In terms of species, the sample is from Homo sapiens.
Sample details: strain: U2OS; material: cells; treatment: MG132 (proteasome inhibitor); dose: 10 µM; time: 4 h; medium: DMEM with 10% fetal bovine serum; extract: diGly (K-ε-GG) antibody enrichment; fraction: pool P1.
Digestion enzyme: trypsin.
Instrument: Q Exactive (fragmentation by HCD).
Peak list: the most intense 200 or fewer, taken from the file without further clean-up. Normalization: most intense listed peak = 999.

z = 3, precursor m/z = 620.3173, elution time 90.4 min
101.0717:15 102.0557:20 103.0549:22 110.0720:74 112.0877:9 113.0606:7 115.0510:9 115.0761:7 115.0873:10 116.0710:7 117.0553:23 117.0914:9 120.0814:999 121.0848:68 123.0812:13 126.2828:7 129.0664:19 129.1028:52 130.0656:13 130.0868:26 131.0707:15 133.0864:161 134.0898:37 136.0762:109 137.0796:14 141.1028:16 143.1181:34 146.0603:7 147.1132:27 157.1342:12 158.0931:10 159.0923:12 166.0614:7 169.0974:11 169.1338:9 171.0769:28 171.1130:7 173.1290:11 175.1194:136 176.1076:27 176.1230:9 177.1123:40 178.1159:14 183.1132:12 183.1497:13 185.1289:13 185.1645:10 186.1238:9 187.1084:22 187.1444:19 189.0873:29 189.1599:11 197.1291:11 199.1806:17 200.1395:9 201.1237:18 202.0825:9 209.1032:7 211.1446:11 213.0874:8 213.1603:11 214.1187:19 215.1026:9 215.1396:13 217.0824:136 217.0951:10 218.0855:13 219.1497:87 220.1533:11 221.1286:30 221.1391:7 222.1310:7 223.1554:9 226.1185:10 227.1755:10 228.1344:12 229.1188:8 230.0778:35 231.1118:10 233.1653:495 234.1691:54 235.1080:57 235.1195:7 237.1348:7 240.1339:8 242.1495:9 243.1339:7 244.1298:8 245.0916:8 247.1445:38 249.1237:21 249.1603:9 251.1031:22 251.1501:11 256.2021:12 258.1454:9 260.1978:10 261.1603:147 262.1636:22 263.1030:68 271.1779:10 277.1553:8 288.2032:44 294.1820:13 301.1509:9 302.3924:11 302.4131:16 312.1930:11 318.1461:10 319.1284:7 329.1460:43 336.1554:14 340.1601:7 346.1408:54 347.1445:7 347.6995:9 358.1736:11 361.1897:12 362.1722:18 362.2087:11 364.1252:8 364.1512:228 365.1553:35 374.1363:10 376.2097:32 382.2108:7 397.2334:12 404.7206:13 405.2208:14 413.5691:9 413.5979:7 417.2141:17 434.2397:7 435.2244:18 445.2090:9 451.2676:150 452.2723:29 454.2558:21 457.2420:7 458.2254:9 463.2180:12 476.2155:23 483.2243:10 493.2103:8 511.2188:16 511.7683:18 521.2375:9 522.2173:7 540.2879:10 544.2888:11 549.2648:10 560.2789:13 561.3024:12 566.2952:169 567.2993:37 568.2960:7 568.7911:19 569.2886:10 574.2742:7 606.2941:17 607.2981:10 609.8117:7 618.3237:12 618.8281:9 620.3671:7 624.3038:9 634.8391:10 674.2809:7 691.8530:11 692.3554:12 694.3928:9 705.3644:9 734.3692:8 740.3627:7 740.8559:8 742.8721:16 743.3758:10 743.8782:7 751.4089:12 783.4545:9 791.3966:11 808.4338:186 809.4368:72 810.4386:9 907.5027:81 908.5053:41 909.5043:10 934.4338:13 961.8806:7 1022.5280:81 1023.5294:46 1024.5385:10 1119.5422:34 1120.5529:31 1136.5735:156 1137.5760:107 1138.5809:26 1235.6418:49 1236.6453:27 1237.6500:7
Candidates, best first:
- LFTDFVNDVK[GG]DYLR, 99%
Modified residues: a diglycine remnant of ubiquitin on K10; Calculated monoisotopic mass: 1857.9261 Da; Error: +2.1 ppm; Matched intensity: 75%; Cleavages seen: 12 of 13; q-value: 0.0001; Neutral mass: 1857.930 Da
Labelled peaks:
- y1, 175.12
- y2, 288.20
- y3, 451.27
- y4, 566.30
- y5, 808.43
- y5²⁺, 404.72
- y6, 907.50
- y6²⁺, 454.26
- y7, 1022.53
- y7²⁺, 511.77
- y8, 1136.57
- y8²⁺, 568.79
- y9, 1235.64
- y9²⁺, 618.32
- y10²⁺, 691.85
- b2, 261.16
- b3, 362.21
- b5, 624.30
- y1-NH3, 158.09
- y2-NH3, 271.18
- y3-NH3, 434.24
- y4-NH3, 549.26
- y8-NH3, 1119.54
- y8-NH3²⁺, 560.28
- y9-NH3²⁺, 609.81
- y11-H2O²⁺, 740.36
- y11-NH3²⁺, 740.86
- b5-H2O, 606.29
- b6-H2O, 705.36
- b8-H2O, 934.43
- a2, 233.17
- internal VN-CO, 186.12
- internal DV-CO, 187.11
- internal TD-CO, 189.09
- internal ND-CO, 202.08
- internal VN, 214.12
- internal DV, 215.10
- internal TD, 217.08
- internal FV-CO, 219.15
- internal FT-CO, 221.13
- internal ND, 230.08
- internal FT-H2O, 231.11
- internal DF-CO, 235.11
- internal FV, 247.14
- internal FT, 249.12
- internal YL-CO, 249.16
- internal DF, 263.10
- internal YL, 277.16
- internal VND, 329.15
- internal FTD-H2O, 346.14
- internal K[GG]D, 358.17
- internal FVN, 361.19
- internal DFV, 362.17
- internal FTD, 364.15
- internal DVK[GG], 457.24
- internal TDFV, 463.22
- internal DFVN, 476.22
- internal FTDF, 511.22
- internal K[GG]DY, 521.24
- immonium R-NH3, 112.09
- immonium F, 120.08
- immonium Y, 136.08
- immonium F 13C, 121.08
- immonium Y 13C, 137.08
- y1 13C, 176.12
- internal TD 13C, 218.09
- internal FV-CO 13C, 220.15
- internal FT-CO 13C, 222.13
- a2 13C, 234.17
- b2 13C, 262.16
- internal FTD-H2O 13C, 347.14
- internal FTD 13C, 365.16
- y3 13C, 452.27
- y4 13C, 567.30
- y8²⁺ 13C, 569.29
- b5-H2O 13C, 607.30
- y9²⁺ 13C, 618.83
- y10²⁺ 13C, 692.36
- y5 13C, 809.44
- y5 13C2, 810.44
- y6 13C, 908.51
- y6 13C2, 909.50
- y7 13C, 1023.53
- y7 13C2, 1024.54
- y8-NH3 13C, 1120.55
- y8 13C, 1137.58
- y8 13C2, 1138.58
- y9 13C, 1236.65
- y9 13C2, 1237.65